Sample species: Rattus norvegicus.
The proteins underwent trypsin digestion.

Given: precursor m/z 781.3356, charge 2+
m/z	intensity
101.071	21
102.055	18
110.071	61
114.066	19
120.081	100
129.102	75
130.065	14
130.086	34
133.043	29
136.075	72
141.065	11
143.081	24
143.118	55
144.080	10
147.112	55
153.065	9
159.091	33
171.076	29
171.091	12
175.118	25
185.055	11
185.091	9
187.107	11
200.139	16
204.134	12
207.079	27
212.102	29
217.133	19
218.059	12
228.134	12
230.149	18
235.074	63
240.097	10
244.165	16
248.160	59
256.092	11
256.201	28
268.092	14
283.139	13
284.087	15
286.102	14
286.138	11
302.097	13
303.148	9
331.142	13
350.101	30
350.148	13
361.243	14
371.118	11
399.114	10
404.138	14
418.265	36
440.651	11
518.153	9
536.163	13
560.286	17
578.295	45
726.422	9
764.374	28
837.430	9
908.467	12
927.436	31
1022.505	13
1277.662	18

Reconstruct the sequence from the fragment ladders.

The neutral mass is 1560.657 Da for the 2+ precursor at m/z 781.3356.

y series from the C-terminal end, starting value H2O + H+ (19.018):
y1 147.112: +128.094 = K
y2 248.160: +101.048 = T
y3 361.243: +113.083 = L/I
y4 418.265: +57.022 = G
y5 578.295: +160.030 = C(+57.02)
y6 764.374: +186.079 = W
y7 927.436: +163.062 = Y
Intact peptide (MH+) less the final y ion: 634.23 = a gap, left open

The b ions, taken from the N-terminus, build up from a proton (1.007):
b2 235.074: +234.067 = a gap that could be M(+15.99) + S
b3 350.101: +115.027 = D
b? 536.163: +186.062 = a gap that could be W, or A + D, or E + G

Across the two ladders, b 536.163 to the complement of y 927.436: 99.07 = V

Combined: [gap 234.067]D[gap 186.062]VYWC(cam)GLTK. These steps give only the mass of each gap. I and L are not distinguished.

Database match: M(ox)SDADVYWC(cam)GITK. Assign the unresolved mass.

M(ox)S weighs 234.067, for the gap of 234.067.
AD weighs 186.064, for the gap of 186.062.
Whole peptide: calculated 1560.659 Da, measured 1560.657.

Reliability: 99%
Peak identities:
129.102  y1-H2O
130.086  y1-NH3
133.043  imm(C(cam))
136.075  imm(Y)
147.112  y1
159.091  imm(W)
171.076  b2-CH4SO
207.079  a2
230.149  y2-H2O
235.074  b2
248.160  y2
286.102  b3-CH4SO
286.138  internal ADV
302.097  internal DAD
331.142  internal C(cam)GI
350.101  b3
361.243  y3
404.138  internal WC(cam)G
418.265  y4
518.153  b5-H2O
536.163  b5
560.286  y5-H2O
578.295  y5
764.374  y6
927.436  y7